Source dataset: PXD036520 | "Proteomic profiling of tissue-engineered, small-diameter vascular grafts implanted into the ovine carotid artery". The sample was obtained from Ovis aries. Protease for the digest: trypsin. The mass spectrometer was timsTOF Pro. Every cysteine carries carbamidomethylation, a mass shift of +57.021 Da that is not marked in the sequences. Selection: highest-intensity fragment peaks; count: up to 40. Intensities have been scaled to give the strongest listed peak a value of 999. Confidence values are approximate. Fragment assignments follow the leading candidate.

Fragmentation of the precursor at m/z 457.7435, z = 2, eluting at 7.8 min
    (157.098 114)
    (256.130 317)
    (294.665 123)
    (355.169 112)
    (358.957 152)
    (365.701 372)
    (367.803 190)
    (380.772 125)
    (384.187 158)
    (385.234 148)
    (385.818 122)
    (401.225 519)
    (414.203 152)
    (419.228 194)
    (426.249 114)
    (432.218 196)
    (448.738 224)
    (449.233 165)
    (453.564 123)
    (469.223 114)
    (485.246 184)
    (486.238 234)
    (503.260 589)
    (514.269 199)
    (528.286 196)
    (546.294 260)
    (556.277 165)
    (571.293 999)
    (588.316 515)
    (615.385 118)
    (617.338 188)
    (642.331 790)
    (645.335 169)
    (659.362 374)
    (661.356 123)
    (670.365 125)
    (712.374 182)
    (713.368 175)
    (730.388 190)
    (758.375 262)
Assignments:
y5: 588.316
y5 2+: 294.665
y6: 659.362
y7: 730.388
y7 2+: 365.701
y8 2+: 401.225
b3: 256.130
b5: 384.187
y3-NH3: 385.234
y4-NH3: 514.269
y5-NH3: 571.293
y6-NH3: 642.331
y7-H2O: 712.374
y7-NH3: 713.368
a2: 157.098
precursor-H2O 2+: 448.738
precursor-NH3 2+: 449.233
Proposed sequence: [+42.0106]-AAAAGEARR
P(correct): 99%
Also possible: n/a
Formula: C36H63N15O13; Monoisotopic mass: 913.4730 Da; Mass error: -0.6 ppm; Precursor neutral mass: 913.472 Da